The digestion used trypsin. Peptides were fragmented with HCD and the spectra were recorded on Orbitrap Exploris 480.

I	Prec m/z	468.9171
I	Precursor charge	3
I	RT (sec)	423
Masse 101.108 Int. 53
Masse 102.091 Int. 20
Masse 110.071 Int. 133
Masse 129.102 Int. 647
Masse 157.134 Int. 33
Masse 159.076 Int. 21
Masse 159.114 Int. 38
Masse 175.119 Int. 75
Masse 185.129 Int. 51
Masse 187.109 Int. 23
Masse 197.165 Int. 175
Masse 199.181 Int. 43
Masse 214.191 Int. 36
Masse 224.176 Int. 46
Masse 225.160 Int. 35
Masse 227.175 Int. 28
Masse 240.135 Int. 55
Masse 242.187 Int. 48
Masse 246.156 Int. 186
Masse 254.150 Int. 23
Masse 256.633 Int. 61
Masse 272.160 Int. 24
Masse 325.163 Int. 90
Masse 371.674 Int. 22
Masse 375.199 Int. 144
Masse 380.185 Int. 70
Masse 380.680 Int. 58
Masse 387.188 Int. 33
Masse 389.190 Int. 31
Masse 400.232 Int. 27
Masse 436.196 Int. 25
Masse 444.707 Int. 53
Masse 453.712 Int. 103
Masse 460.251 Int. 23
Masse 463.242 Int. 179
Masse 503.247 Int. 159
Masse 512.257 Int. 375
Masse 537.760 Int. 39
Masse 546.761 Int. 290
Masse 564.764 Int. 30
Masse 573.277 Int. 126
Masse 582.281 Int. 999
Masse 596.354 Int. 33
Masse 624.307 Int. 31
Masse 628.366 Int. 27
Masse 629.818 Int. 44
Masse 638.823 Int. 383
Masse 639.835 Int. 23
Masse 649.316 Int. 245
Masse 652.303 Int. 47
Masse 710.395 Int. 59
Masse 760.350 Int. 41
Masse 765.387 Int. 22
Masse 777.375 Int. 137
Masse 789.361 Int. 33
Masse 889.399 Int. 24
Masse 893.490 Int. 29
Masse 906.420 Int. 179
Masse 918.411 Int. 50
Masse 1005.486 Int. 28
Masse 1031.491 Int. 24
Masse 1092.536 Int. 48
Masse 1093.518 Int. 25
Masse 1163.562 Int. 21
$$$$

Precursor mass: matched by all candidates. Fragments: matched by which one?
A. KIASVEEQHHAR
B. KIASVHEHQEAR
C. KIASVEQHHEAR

Choice C (KIASVEQHHEAR).

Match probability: 0.99
Fragment assignments: 101.108: a_1 | 110.071: imm(H) | 157.134: internal-IA-CO | 159.076: internal-AS | 159.114: internal-SV-CO | 175.119: y_1 | 185.129: internal-IA | 187.109: internal-SV | 214.191: a_2 | 224.176: b_2-H2O | 225.160: b_2-NH3 | 242.187: b_2 | 246.156: y_2 | 254.150: internal-IAS-H2O | 256.633: y_4++ | 272.160: internal-IAS | 325.163: y_5++ | 375.199: y_3 | 380.185: y_6-H2O++ | 380.680: y_6-NH3++ | 387.188: internal-ASVE | 389.190: y_6++ | 444.707: y_7-H2O++ | 453.712: y_7++ | 463.242: precursor-NH3+++ | 503.247: y_8++ | 512.257: y_4 | 537.760: y_9-H2O++ | 546.761: y_9++ | 573.277: y_10-H2O++ | 582.281: y_10++ | 628.366: b_6 | 629.818: y_11-H2O++ | 638.823: y_11++ | 649.316: y_5 | 760.350: y_6-NH3 | 777.375: y_6 | 889.399: y_7-NH3 | 893.490: b_8 | 906.420: y_7 | 1005.486: y_8 | 1163.562: y_10